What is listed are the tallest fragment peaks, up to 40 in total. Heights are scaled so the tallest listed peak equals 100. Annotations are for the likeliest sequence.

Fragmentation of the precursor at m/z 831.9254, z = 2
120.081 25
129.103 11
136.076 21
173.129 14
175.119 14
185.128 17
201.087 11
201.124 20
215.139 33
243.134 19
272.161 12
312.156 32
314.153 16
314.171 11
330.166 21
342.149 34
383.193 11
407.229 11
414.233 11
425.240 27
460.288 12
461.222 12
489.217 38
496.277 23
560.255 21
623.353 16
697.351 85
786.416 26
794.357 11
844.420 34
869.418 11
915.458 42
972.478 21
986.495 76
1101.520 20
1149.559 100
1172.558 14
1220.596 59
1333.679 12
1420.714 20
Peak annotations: 175.12 (y1 +R) | 460.29 (y4 +ALT) | 623.35 (y5 +Y) | 786.42 (y6 +Y) | 915.46 (y7 +E) | 986.50 (y8 +A) | 1149.56 (y9 +Y) | 1220.60 (y10 +A) | 1333.68 (y11 +L) | 1420.71 (y12 +S) | 243.13 (b2 +EL) | 330.17 (b3 +S) | 312.16 (b3-H2O) | 425.24 (b4-H2O) | 496.28 (b5-H2O) | 215.14 (a2) | 173.13 (internal-LS-CO) | 185.13 (internal-LA) | 201.09 (internal-AE) | 201.12 (internal-LS) | 272.16 (internal-SLA) | 136.08 (Y immonium)
Proposed peptide: ELSLAYAEYYALTR
Probability correct: 99%
Mods: none
Chemical formula: C77H115N17O24
Intensity explained: 61%
Neutral mass: 1661.836 Da
Order not shown by the fragments: E1-L2, A11-T13

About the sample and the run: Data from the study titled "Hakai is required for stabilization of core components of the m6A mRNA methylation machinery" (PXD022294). Species of origin: Drosophila melanogaster. Experimental condition: strain: S2R+; material: cells; silac mix: Hakai knockdown (heavy) vs lacZ control knockdown (light), forward. Enzymatic digestion was performed using trypsin. Spectra were acquired by HCD fragmentation; the instrument was Q Exactive Plus.